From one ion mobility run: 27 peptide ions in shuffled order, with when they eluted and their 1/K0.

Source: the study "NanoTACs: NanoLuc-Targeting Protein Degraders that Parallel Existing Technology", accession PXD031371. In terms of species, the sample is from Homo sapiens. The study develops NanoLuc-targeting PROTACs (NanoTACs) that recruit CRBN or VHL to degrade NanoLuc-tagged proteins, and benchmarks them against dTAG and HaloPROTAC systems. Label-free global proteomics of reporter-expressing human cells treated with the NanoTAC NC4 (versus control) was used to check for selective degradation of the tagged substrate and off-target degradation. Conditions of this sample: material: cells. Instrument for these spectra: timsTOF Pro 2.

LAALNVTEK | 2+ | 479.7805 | 48.6 min | 0.796
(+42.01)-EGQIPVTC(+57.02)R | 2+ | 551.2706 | 11.2 min | 0.838
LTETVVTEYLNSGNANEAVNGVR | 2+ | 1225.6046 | 90.4 min | 1.234
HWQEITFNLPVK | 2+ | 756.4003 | 87.8 min | 1.005
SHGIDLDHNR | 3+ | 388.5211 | 12.7 min | 0.706
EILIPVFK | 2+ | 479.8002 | 91.0 min | 0.817
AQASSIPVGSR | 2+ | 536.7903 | 37.7 min | 0.833
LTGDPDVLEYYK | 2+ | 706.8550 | 78.9 min | 0.959
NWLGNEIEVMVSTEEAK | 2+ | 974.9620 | 107.4 min | 1.126
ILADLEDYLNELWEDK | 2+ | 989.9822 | 115.5 min | 1.149
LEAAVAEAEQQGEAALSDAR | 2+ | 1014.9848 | 89.1 min | 1.147
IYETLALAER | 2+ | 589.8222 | 68.3 min | 0.874
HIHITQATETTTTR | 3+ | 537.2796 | 36.8 min | 0.786
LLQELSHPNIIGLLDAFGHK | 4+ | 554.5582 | 106.6 min | 0.846
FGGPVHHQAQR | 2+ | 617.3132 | 11.2 min | 0.899
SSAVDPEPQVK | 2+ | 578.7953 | 39.7 min | 0.859
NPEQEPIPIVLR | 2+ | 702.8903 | 80.9 min | 0.944
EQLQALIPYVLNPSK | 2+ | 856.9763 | 101.6 min | 1.065
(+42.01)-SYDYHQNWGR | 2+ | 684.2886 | 57.5 min | 0.931
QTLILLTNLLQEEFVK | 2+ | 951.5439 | 113.7 min | 1.171
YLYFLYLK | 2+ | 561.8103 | 98.7 min | 0.896
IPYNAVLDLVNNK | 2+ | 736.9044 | 93.4 min | 0.989
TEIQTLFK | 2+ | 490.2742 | 67.9 min | 0.813
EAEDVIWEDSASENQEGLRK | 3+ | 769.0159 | 67.8 min | 0.935
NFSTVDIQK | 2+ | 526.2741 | 50.1 min | 0.827
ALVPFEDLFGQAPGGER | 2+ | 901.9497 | 104.9 min | 1.083
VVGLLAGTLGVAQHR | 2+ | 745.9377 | 77.1 min | 1.051